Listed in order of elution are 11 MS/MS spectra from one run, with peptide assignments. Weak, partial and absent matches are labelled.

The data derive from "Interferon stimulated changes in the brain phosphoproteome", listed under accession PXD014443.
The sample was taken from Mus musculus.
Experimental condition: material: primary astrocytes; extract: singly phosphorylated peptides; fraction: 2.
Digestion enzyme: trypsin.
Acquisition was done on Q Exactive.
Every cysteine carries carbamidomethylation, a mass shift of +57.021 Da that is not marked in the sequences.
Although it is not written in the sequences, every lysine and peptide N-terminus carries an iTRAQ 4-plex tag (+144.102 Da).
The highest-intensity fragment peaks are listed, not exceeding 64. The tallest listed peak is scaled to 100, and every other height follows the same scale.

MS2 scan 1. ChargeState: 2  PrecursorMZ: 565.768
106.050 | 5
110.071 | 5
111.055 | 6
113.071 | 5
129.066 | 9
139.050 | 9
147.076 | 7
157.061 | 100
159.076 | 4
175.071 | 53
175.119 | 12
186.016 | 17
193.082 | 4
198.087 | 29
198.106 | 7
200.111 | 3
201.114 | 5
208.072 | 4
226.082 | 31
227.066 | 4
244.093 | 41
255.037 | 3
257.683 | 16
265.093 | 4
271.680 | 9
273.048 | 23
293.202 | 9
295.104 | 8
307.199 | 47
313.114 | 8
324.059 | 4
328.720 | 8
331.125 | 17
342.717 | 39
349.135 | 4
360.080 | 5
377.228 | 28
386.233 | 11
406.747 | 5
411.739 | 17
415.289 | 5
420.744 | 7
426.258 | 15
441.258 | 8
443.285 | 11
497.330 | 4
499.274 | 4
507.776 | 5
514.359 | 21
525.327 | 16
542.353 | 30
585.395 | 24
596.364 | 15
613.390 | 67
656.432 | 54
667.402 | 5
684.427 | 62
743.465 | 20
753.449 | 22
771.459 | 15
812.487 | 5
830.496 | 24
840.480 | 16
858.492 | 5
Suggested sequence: RAAVAASSS[Phospho]S
Reliability: good
Identified fragments: 106.050 is y1; 159.076 is AS internal; 175.071 is y2-H3PO4; 255.037 is y2-H2O; 273.048 is y2; 307.199 is b5(2+); 342.717 is b6(2+); 349.135 is y4-H3PO4; 360.080 is y3; 377.228 is b7-H2O(2+); 386.233 is b7(2+); 415.289 is a3; 420.744 is b8-H2O(2+); 426.258 is b3-NH3; 443.285 is b3; 514.359 is a4; 525.327 is b4-NH3; 542.353 is b4; 585.395 is a5; 596.364 is b5-NH3; 613.390 is b5; 656.432 is a6; 667.402 is b6-NH3; 684.427 is b6; 743.465 is a7; 753.449 is b7-H2O; 771.459 is b7; 830.496 is a8; 840.480 is b8-H2O; 858.492 is b8

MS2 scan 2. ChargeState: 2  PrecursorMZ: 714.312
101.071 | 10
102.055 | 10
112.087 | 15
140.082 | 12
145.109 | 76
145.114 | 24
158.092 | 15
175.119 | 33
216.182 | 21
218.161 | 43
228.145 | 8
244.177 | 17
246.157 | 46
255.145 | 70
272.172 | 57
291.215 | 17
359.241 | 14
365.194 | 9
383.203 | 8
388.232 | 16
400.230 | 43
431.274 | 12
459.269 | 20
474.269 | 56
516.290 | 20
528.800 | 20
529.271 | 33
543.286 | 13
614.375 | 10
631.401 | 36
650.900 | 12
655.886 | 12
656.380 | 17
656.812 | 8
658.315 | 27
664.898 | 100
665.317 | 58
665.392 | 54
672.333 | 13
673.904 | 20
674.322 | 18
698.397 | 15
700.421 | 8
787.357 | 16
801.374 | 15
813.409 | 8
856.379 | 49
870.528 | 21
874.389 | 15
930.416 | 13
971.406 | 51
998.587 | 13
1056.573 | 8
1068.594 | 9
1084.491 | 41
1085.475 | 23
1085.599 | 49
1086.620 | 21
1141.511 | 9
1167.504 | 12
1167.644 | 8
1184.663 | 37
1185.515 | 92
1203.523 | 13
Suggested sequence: TLDS[Phospho]EEEQPR
Reliability: firm
Identified fragments: 101.071 is Imm-Q; 102.055 is Imm-E; 112.087 is Imm-R-NH3; 145.109 is cleaved tag; 158.092 is y1-NH3; 175.119 is y1; 218.161 is a1; 246.157 is b1; 255.145 is y2-NH3; 272.172 is y2; 359.241 is b2; 383.203 is y3-NH3; 400.230 is y3; 474.269 is b3; 529.271 is y4; 543.286 is b4-H3PO4; 658.315 is y5; 672.333 is b5-H3PO4; 787.357 is y6; 801.374 is b6-H3PO4; 856.379 is y7-H3PO4; 930.416 is b7-H3PO4; 971.406 is y8-H3PO4; 1084.491 is y9-H3PO4

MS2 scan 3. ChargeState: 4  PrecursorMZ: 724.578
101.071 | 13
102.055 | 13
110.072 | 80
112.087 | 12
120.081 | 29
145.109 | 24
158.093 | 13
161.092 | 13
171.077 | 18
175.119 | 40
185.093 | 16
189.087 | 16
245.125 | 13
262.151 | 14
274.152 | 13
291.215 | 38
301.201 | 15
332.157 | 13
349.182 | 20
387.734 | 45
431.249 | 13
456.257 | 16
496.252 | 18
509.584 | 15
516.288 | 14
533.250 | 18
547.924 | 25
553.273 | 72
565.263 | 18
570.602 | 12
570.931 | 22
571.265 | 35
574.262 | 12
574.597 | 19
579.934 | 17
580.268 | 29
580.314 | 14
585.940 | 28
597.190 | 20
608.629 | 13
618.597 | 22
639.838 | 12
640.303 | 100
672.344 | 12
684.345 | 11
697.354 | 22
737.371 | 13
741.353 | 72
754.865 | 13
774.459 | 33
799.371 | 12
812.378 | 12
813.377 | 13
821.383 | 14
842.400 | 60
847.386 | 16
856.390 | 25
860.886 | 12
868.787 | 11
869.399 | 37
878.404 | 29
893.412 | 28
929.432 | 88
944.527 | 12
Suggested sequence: EIKDSTS[Phospho]QHDDDNISTTSGFSSR
Reliability: tentative
Not ruled out: EIKDST[Phospho]SQHDDDNISTTSGFSSR, speculative; EIKDS[Phospho]TSQHDDDNISTTSGFSSR, speculative
These differ only in where the modification sits.
Identified fragments (first sequence): 101.071 is Imm-Q; 102.055 is Imm-E; 110.072 is Imm-H; 112.087 is Imm-R-NH3; 120.081 is Imm-F; 145.109 is cleaved tag; 158.093 is y1-NH3; 161.092 is ST-CO internal; 171.077 is ST-H2O internal; 175.119 is y1; 189.087 is ST internal; 245.125 is y2-NH3; 262.151 is y2; 274.152 is b1; 332.157 is y3-NH3; 349.182 is y3; 387.734 is b4(2+); 431.249 is b5(2+); 496.252 is y4; 516.288 is b7-H3PO4(2+); 553.273 is y5; 580.314 is b8-H3PO4(2+); 618.597 is b13(3+); 640.303 is y6; 741.353 is y7; 774.459 is b4; 821.383 is b12-H3PO4(2+); 842.400 is y8; 878.404 is b13-H3PO4(2+); 929.432 is y9; 944.527 is b6-H2O

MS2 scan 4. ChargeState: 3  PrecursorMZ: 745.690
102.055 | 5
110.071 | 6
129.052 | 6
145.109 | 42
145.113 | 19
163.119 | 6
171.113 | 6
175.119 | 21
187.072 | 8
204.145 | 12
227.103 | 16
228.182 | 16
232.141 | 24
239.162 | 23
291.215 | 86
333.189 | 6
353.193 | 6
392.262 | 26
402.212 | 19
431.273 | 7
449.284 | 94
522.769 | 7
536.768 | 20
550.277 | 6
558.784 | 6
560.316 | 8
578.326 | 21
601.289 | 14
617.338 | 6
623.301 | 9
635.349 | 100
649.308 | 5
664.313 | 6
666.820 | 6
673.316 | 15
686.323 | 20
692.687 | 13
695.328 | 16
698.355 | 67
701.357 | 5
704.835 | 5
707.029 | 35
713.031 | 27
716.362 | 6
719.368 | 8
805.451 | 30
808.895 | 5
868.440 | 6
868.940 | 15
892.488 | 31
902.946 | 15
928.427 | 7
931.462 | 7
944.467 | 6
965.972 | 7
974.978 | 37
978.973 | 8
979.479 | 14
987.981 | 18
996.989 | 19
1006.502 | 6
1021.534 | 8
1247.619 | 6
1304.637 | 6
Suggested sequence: STS[Phospho]FRQGPEESGLGEGTK
Reliability: firm
Identified fragments: 102.055 is Imm-E; 145.109 is cleaved tag; 171.113 is GL internal; 187.072 is GE internal; 204.145 is a1; 227.103 is PE internal; 232.141 is b1; 291.215 is y1; 333.189 is b2; 353.193 is b5-H3PO4(2+); 392.262 is y2; 402.212 is b3-H3PO4; 431.273 is y3-H2O; 449.284 is y3; 558.784 is b9-H3PO4(2+); 560.316 is y4-H2O; 578.326 is y4; 617.338 is y5-H2O; 623.301 is b10-H3PO4(2+); 635.349 is y5; 666.820 is b11-H3PO4(2+); 695.328 is b12-H3PO4(2+); 713.031 is parent-H3PO4(3+); 805.451 is y7; 868.440 is y15(2+); 892.488 is y8; 902.946 is y16-H3PO4(2+); 1021.534 is y9; 1247.619 is y11; 1304.637 is y12

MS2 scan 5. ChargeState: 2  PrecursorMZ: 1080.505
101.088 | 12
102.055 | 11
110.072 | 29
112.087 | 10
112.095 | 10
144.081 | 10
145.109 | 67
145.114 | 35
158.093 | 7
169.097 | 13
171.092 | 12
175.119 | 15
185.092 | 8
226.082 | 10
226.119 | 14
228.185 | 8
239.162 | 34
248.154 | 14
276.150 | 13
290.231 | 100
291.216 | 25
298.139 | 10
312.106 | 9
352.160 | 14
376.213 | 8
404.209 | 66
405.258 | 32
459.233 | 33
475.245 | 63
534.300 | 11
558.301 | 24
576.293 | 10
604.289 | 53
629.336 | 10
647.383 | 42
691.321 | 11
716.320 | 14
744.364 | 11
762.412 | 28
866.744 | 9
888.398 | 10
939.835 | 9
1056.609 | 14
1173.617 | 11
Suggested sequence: MQAESQS[Phospho]PTNVDLEDK
Reliability: good
Not ruled out: MQAESQSPT[Phospho]NVDLEDK, speculative
These differ only in where the modification sits.
Identified fragments (first sequence): 102.055 is Imm-E; 145.109 is cleaved tag; 248.154 is a1; 276.150 is b1; 291.216 is y1; 376.213 is a2; 404.209 is b2; 475.245 is b3; 576.293 is a4; 604.289 is b4; 691.321 is b5; 888.398 is b7-H3PO4

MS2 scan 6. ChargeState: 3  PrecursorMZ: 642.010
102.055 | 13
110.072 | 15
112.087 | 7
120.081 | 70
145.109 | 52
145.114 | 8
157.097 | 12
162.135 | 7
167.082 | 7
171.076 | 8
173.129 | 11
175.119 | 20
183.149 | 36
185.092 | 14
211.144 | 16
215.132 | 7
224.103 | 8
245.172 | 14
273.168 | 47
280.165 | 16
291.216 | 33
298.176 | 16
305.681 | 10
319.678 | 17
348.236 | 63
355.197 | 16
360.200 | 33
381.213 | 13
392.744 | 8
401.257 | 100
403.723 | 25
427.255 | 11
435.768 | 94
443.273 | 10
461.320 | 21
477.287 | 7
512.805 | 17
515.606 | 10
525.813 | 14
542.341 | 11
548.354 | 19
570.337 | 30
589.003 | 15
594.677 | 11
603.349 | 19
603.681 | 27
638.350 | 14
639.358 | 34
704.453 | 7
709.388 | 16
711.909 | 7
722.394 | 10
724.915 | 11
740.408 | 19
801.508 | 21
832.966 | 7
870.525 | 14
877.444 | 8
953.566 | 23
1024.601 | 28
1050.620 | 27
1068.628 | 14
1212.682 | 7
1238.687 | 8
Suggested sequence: QSPISTPTS[Phospho]PGSLRK
Reliability: good
Not ruled out: QSPIS[Phospho]TPTSPGSLRK, speculative
These differ only in where the modification sits.
Identified fragments (first sequence): 112.087 is Imm-R-NH3; 145.109 is cleaved tag; 245.172 is a1; 273.168 is b1; 280.165 is SPI-H2O internal; 291.216 is y1; 298.176 is SPI internal; 355.197 is PGSL internal; 360.200 is b2; 392.744 is y6-NH3(2+); 401.257 is y6(2+); 435.768 is y7-H3PO4(2+); 542.341 is a4; 570.337 is b4; 639.358 is b5-H2O; 704.453 is y5; 740.408 is b6-H2O; 801.508 is y6; 870.525 is y7-H3PO4; 1068.628 is y9-H3PO4

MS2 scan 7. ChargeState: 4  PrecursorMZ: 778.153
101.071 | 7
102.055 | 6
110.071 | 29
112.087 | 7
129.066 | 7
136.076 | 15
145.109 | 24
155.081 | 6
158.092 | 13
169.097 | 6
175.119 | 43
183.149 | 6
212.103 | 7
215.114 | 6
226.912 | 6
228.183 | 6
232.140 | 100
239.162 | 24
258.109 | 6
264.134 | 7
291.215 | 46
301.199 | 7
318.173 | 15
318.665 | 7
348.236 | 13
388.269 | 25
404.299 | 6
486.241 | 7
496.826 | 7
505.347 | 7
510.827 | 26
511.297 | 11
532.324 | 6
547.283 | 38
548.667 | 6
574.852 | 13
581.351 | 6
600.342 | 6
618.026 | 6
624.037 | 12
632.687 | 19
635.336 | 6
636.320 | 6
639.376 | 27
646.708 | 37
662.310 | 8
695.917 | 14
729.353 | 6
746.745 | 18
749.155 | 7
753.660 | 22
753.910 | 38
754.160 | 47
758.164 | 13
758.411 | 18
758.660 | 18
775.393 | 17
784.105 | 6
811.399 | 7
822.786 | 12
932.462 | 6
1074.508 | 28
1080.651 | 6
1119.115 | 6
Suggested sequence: KTKTEQELPRPQS[Phospho]PSDLDSLDGR
Reliability: firm
Identified fragments: 101.071 is Imm-Q; 102.055 is Imm-E; 112.087 is Imm-R-NH3; 145.109 is cleaved tag; 158.092 is y1-NH3; 175.119 is y1; 215.114 is y2-NH3; 232.140 is y2; 510.827 is b5(2+); 547.283 is y5; 548.667 is b10(3+); 574.852 is b6(2+); 639.376 is b7(2+); 662.310 is y6; 695.917 is b8(2+); 753.660 is parent-H3PO4(4+); 753.910 is parent-H3PO4(4+) M+1; 754.160 is parent-H3PO4(4+) M+2; 775.393 is y7; 811.399 is y15-H3PO4(2+); 932.462 is y17-H3PO4(2+); 1074.508 is y10; 1119.115 is b16-H3PO4(2+)

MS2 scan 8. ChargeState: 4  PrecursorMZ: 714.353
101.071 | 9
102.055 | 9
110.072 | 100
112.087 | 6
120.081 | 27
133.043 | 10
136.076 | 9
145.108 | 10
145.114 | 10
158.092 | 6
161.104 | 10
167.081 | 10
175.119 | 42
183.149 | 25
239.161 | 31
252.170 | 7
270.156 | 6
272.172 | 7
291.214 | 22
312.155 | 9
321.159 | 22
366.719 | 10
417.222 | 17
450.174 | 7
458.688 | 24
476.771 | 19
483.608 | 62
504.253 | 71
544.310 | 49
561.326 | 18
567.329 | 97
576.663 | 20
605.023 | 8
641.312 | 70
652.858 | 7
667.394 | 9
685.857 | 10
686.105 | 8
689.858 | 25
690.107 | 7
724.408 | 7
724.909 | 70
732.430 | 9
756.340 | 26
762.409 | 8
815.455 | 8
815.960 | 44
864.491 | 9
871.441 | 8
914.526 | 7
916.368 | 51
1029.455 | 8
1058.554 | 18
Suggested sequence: WKELSKEDLS[Phospho]PICDHSQNR
Reliability: firm
Identified fragments: 101.071 is Imm-Q; 102.055 is Imm-E; 110.072 is Imm-H; 112.087 is Imm-R-NH3; 133.043 is Imm-C(cam); 145.108 is cleaved tag; 158.092 is y1-NH3; 175.119 is y1; 312.155 is y5-H2O(2+); 321.159 is y5(2+); 366.719 is b3(2+); 417.222 is y3; 450.174 is y7-NH3(2+); 458.688 is y7(2+); 483.608 is b8(3+); 504.253 is y4; 641.312 is y5; 667.394 is b7(2+); 689.858 is parent-H3PO4(4+); 690.107 is parent-H3PO4(4+) M+1; 724.909 is b8(2+); 732.430 is b3; 756.340 is y6; 815.960 is b10-H3PO4(2+); 864.491 is b11-H3PO4(2+); 914.526 is b5-H2O; 916.368 is y7; 1029.455 is y8; 1058.554 is b14-H3PO4(2+)

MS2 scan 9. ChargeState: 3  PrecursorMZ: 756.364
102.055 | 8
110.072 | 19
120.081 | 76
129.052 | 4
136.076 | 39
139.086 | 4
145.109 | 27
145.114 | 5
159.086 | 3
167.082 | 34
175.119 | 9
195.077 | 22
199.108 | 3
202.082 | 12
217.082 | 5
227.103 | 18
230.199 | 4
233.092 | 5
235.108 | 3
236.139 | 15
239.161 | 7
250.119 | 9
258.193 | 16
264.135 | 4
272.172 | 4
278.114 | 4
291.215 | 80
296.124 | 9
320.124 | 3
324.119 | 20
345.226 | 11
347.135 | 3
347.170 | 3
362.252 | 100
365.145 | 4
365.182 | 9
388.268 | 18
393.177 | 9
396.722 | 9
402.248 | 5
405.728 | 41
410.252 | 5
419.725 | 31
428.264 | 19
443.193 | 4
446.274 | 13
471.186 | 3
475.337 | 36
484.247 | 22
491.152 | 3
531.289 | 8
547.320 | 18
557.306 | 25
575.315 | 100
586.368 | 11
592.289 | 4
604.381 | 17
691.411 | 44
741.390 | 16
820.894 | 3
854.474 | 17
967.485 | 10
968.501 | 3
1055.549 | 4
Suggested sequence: LSTEPS[Phospho]PEFSNYSEIAK
Reliability: firm
Identified fragments: 102.055 is Imm-E; 120.081 is Imm-F; 136.076 is Imm-Y; 145.109 is cleaved tag; 199.108 is EP-CO internal; 202.082 is SN internal; 217.082 is SE internal; 227.103 is EP internal; 230.199 is a1; 235.108 is FS internal; 250.119 is NY-CO internal; 258.193 is b1; 278.114 is NY internal; 291.215 is y1; 345.226 is b2; 347.135 is SNY-H2O internal; 362.252 is y2; 365.145 is SNY internal; 428.264 is b3-H2O; 446.274 is b3; 475.337 is y3; 491.152 is EPS[Phospho]P internal; 547.320 is a4; 557.306 is b4-H2O; 575.315 is b4; 586.368 is y4-H2O; 604.381 is y4; 691.411 is y5; 741.390 is b6-H3PO4; 854.474 is y6; 967.485 is b8-H3PO4; 1055.549 is y8

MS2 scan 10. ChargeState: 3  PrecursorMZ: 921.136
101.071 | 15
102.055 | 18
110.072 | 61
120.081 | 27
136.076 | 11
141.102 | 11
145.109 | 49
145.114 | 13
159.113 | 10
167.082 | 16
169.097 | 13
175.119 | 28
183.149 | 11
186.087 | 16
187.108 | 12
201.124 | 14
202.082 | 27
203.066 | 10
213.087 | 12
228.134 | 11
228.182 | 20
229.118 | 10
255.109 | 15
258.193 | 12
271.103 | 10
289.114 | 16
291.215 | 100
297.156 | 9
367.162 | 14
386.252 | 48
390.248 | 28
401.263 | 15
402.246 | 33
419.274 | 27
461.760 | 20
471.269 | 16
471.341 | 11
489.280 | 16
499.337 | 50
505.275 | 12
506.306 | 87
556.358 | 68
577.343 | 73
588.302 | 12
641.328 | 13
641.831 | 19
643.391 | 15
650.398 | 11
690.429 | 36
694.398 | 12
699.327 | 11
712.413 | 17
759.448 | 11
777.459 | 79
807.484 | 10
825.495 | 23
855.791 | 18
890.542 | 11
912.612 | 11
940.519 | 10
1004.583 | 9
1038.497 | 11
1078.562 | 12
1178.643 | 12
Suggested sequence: LQLGSS[Phospho]LDSSNASVSSNLSLASQK
Reliability: good
Identified fragments: 101.071 is Imm-Q; 145.109 is cleaved tag; 159.113 is SV-CO internal; 169.097 is SV-H2O internal; 186.087 is NA internal; 187.108 is SV internal; 201.124 is LS internal; 202.082 is SN internal; 203.066 is DS internal; 228.134 is NL internal; 229.118 is LD internal; 258.193 is b1; 271.103 is SSN-H2O internal; 289.114 is SSN internal; 291.215 is y1; 386.252 is b2; 401.263 is y2-H2O; 402.246 is y2-NH3; 419.274 is y2; 471.341 is a3; 489.280 is y3-NH3; 499.337 is b3; 506.306 is y3; 556.358 is b4; 577.343 is y4; 643.391 is b5; 690.429 is y5; 712.413 is b6-H3PO4; 759.448 is y6-H2O; 777.459 is y6; 825.495 is b7-H3PO4; 890.542 is y7; 940.519 is b8-H3PO4; 1004.583 is y8; 1038.497 is b8; 1178.643 is y10

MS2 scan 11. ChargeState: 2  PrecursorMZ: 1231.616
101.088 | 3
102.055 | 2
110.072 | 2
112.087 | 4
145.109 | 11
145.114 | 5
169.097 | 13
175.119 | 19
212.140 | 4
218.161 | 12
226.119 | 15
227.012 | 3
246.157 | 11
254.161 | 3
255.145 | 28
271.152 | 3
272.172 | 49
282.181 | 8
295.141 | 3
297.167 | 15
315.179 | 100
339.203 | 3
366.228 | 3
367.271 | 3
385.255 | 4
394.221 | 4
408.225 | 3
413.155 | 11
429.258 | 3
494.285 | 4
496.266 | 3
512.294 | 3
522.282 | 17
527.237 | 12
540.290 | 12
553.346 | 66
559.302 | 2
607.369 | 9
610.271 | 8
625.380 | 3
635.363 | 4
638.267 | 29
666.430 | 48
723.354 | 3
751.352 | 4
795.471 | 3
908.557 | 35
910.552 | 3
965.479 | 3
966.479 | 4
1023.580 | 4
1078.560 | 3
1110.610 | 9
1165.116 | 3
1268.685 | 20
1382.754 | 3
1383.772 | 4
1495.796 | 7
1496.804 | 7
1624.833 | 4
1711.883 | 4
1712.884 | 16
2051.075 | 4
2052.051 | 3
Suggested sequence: TS[Phospho]PQLSENLGTSDLELPAIPR
Reliability: firm
Identified fragments: 102.055 is Imm-E; 112.087 is Imm-R-NH3; 145.109 is cleaved tag; 169.097 is PA internal; 175.119 is y1; 218.161 is a1; 226.119 is PQ internal; 246.157 is b1; 254.161 is y2-H2O; 255.145 is y2-NH3; 272.172 is y2; 282.181 is LPA internal; 315.179 is b2-H3PO4; 339.203 is PQL internal; 385.255 is y3; 413.155 is b2; 540.290 is b4-H3PO4; 553.346 is y5; 610.271 is a4; 638.267 is b4; 666.430 is y6; 723.354 is a5; 751.352 is b5; 795.471 is y7; 908.557 is y8; 1023.580 is y9; 1110.610 is y10; 1268.685 is y12; 1711.883 is y16